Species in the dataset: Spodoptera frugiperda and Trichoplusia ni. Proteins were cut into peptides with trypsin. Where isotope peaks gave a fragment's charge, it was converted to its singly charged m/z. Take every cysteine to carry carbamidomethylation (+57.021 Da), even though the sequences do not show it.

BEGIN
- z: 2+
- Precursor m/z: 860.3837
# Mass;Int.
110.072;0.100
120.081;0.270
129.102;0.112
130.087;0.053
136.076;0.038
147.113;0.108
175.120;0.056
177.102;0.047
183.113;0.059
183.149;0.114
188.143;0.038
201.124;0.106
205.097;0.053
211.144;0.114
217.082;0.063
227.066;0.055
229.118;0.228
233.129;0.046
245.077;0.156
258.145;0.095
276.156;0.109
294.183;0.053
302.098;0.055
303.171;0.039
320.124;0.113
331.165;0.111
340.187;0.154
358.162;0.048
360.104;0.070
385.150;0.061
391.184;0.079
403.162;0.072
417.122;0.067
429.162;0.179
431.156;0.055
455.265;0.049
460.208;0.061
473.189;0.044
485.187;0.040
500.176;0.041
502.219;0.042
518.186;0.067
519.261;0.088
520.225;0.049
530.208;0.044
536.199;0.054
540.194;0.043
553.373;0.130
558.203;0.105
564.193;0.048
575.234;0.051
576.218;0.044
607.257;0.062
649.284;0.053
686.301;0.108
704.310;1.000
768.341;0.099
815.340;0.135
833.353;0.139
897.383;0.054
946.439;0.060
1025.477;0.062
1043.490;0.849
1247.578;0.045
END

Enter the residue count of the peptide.
It has 15 residues.

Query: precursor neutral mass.
Taking the proton mass 1.00728 off the m/z and then multiplying by 2 gives 1718.753 Da.

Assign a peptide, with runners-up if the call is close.
LDEDGFPLEPSEDEK [0.99]

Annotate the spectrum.
y6 at 704.310, y9 at 1043.490, imm. F at 120.081, b2 at 229.118, int PSED at 429.162, int DE at 245.077, int PLE at 340.187, y7 at 833.353, y7-18 at 815.340, int PL at 211.144, int PL-28 at 183.149, int DGF at 320.124, y1-18 at 129.102, y2 at 276.156, y6-18 at 686.301, y1 at 147.113, a2 at 201.124, int PSEDE at 558.203, y2-18 at 258.145, y3 at 391.184, int DED at 360.104, int DEDG at 417.122, int SE at 217.082, y9-18 at 1025.477, y5 at 607.257, y8 at 946.439, int EDG at 302.098, int DE-18 at 227.066, y1-17 at 130.087, int GF at 205.097, y4 at 520.225, b3 at 358.162, int GF-28 at 177.102, y11 at 1247.578, b5 at 530.208, b4 at 473.189, y4-18 at 502.219

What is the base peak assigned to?
The ion observed at m/z 704.310 is y6. It represents the last 6 residues (PSEDEK), charge 1+.

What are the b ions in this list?
b2, b3, b4 and b5.

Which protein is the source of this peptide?
SFRICE_023970 (SFRICE_023970, A0A2H1WV43, Spodoptera frugiperda), residues 130 to 144.

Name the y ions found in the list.
y1, y2, y3, y4, y5, y6, y7, y8, y9 and y11.